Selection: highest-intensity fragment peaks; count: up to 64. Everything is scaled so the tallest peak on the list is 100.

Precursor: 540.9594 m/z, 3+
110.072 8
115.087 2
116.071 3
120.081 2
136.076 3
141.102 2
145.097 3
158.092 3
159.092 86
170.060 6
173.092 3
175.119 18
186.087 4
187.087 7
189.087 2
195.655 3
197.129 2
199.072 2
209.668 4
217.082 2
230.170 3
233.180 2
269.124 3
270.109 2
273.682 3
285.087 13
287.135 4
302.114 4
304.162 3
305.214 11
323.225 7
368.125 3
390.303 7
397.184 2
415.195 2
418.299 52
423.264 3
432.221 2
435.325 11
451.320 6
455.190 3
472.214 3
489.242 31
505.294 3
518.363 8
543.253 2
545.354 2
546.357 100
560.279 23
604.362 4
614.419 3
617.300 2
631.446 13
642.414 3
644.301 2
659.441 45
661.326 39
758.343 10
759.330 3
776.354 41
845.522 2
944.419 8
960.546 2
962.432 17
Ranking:
1. [+304.2071]-LQIWDTAGQER, weak, 50%
2. [+304.2071]-LQLWDTAGQER, very weak, 35%
3. [+304.2071]-IQLWDTAGQER, very weak, 5%
4. [+304.2071]-IQIWDTAGQER, very weak, 5%
Leucine and isoleucine cannot be told apart here.
Observed mass: 1619.856 Da
Fragment annotation, taking the likeliest candidate: 175.119 -> y1 +R; 304.162 -> y2 +E; 432.221 -> y3 +Q; 489.242 -> y4 +G; 560.279 -> y5 +A; 661.326 -> y6 +T; 776.354 -> y7 +D; 962.432 -> y8 +W; 418.299 -> b1 +[+304.2071]-L; 546.357 -> b2 +Q; 659.441 -> b3 +I; 845.522 -> b4 +W; 960.546 -> b5 +D; 158.092 -> y1-NH3; 287.135 -> y2-NH3; 415.195 -> y3-NH3; 472.214 -> y4-NH3; 543.253 -> y5-NH3; 644.301 -> y6-NH3; 758.343 -> y7-H2O; 759.330 -> y7-NH3; 944.419 -> y8-H2O; 642.414 -> b3-NH3; 390.303 -> a1; 518.363 -> a2; 631.446 -> a3; 145.097 -> internal-TA-CO; 173.092 -> internal-TA; 186.087 -> internal-GQ; 189.087 -> internal-DT-CO; 199.072 -> internal-DT-H2O; 217.082 -> internal-DT; 302.114 -> internal-WD; 159.092 -> immonium W; 305.214 -> whole tag

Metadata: The sample originates from Python bivittatus. Recorded for this sample: material: heart ventricle tissue; mixed: pooled feeding timepoints (TMT multiplex). Digestion enzyme: trypsin. The measurements were made on Q Exactive HF-X. These are deconvoluted peaks, so an ion of higher charge, the precursor included, can appear at its 1+ m/z.